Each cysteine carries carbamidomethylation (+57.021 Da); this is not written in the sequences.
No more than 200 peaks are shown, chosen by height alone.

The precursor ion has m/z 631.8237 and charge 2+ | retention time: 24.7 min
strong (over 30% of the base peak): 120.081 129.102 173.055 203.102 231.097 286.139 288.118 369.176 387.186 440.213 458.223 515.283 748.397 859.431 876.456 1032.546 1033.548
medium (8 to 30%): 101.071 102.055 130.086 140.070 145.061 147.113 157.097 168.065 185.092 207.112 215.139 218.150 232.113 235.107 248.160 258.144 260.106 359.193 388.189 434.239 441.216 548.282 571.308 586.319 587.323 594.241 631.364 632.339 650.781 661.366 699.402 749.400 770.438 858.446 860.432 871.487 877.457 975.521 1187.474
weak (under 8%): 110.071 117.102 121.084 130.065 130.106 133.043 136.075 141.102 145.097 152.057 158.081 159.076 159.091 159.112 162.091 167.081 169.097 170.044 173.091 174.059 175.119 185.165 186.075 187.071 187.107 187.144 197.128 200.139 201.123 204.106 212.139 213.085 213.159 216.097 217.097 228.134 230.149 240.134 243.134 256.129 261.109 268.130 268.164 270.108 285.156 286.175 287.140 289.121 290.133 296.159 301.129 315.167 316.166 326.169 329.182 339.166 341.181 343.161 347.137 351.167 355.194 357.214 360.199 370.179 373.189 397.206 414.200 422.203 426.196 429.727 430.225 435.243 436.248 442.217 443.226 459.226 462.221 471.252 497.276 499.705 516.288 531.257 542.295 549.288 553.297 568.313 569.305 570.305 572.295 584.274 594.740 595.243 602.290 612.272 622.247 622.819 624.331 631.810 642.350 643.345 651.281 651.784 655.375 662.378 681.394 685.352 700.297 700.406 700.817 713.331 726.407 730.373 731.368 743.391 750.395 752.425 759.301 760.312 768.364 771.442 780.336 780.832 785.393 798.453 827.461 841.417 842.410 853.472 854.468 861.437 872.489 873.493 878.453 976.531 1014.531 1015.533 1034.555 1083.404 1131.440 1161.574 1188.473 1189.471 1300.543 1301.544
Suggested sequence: TEGVQSLNWTK
Probability correct: 99%
Chemical formula: C55H87N15O19
Theoretical neutral mass: 1261.6303 Da
Matched intensity: 54%
Bonds covered: 9 of 10
Protein's organism: Homo sapiens
Fragment ions: 203.102 = a2, 231.097 = b2, 387.186 = b4, 288.118 = b3, 1032.546 = y9, 129.102 = y1-H2O, 369.176 = b4-H2O, 876.456 = y7, 748.397 = y6, 286.139 = int(EGV), 859.431 = y7-NH3, 1033.548 = y9 iso1, 359.193 = a4, 548.282 = y4, 147.113 = y1, 248.160 = y2, 434.239 = y3, 877.457 = y7 iso1, 388.189 = b4 iso1, 749.400 = y6 iso1, 101.071 = Imm-Q, 102.055 = Imm-E, 860.432 = y7-NH3 iso1, 661.366 = y5, 858.446 = y7-H2O, 157.097 = int(GV), 130.086 = y1-NH3, 975.521 = y8, 370.179 = b4-H2O iso1, 270.108 = b3-H2O, 159.091 = Imm-W, 289.121 = b3 iso1, 429.727 = y7-H2O²⁺, 204.106 = a2 iso1, 1034.555 = y9 iso2, 285.156 = int(GVQ), 268.130 = int(EGV-H2O), 187.071 = int(EG), 549.288 = y4 iso1, 228.134 = int(VQ), 430.225 = y7-H2O²⁺ iso1, 230.149 = y2-H2O, 315.167 = int(VQS), 360.199 = a4 iso1, 329.182 = int(QSL), 572.295 = y10-H2O²⁺, 435.243 = y3 iso1, 287.140 = int(EGV) iso1, 622.819 = precursor-H2O²⁺, 531.257 = y4-NH3, 976.531 = y8 iso1, 213.085 = b2-H2O, 130.106 = y1-H2O iso1, 878.453 = y7 iso2, 1014.531 = y9-H2O, 159.076 = int(EG-CO), 861.437 = y7-NH3 iso2, 216.097 = int(QS), 201.123 = int(SL), 414.200 = int(EGVQ), 301.129 = int(NW), 436.248 = y3 iso2, 443.226 = int(QSLN), 200.139 = int(VQ-CO)

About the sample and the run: Origin (species): Homo sapiens. Precursors were fragmented using HCD.